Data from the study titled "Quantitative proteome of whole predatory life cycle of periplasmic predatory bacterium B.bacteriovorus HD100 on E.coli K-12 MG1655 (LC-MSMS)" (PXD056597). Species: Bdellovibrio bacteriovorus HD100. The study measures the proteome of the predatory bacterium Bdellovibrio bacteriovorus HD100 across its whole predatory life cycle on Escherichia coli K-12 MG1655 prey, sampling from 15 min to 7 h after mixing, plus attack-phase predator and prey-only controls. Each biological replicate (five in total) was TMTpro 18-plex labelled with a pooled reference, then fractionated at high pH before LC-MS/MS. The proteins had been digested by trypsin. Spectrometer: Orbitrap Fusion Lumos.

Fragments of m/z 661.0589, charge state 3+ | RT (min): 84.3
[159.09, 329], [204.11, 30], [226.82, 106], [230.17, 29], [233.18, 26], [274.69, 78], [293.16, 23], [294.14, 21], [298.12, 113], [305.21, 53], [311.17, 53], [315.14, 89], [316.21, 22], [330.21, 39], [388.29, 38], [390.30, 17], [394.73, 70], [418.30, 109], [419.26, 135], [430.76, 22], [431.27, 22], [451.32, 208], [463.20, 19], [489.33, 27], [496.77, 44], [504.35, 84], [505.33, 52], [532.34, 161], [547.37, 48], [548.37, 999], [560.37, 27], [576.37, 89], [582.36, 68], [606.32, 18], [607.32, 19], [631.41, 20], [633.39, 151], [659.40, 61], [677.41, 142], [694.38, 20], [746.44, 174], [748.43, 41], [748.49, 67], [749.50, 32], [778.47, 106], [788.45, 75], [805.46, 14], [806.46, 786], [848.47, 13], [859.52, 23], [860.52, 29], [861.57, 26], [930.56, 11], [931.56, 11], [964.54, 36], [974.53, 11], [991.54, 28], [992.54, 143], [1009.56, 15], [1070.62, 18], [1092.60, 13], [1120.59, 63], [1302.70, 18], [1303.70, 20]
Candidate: (tmtpro)-LSATEWQISLPK(tmtpro)
Probability: 0.99
Modifications: a TMTpro tag on the N-terminus and a TMTpro tag on K12
Molecular formula: C79[13C]14H151N17[15N]4O25
Theoretical neutral mass: 1980.1541 Da
Mass error: +0.4 ppm
Share of listed intensity explained: 64%
Backbone bonds with an ion: 10 of 11
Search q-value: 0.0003
Protein: Uncharacterized protein (Bd2391, Q6MKJ7)
Position in protein: 275-286
Neutral mass: 1980.155 Da
Residues the ladder does not order: S9-L10
Annotation:
m/z 159.09: imm W
m/z 274.69: y2++
m/z 305.21: tag ion
m/z 315.14: internal-WQ
m/z 390.30: a1
m/z 418.30: b1
m/z 451.32: y1
m/z 505.33: b2
m/z 548.37: y2
m/z 576.37: b3
m/z 659.40: b4-H2O
m/z 677.41: b4
m/z 748.49: y4
m/z 788.45: b5-H2O
m/z 806.46: b5
m/z 861.57: y5
m/z 964.54: a6
m/z 974.53: b6-H2O
m/z 992.54: b6
m/z 1092.60: a7
m/z 1120.59: b7
m/z 1302.70: b9-H2O
m/z 1303.70: b9-H2O isotope
Likely co-fragmented peptide: (tmtpro)-IAAADIAGTLPVMK(tmtpro) [z=3] - b2 489.33, b3 560.37, y2 582.36, b4 631.41, b5 746.44, b6 859.52, b7 930.56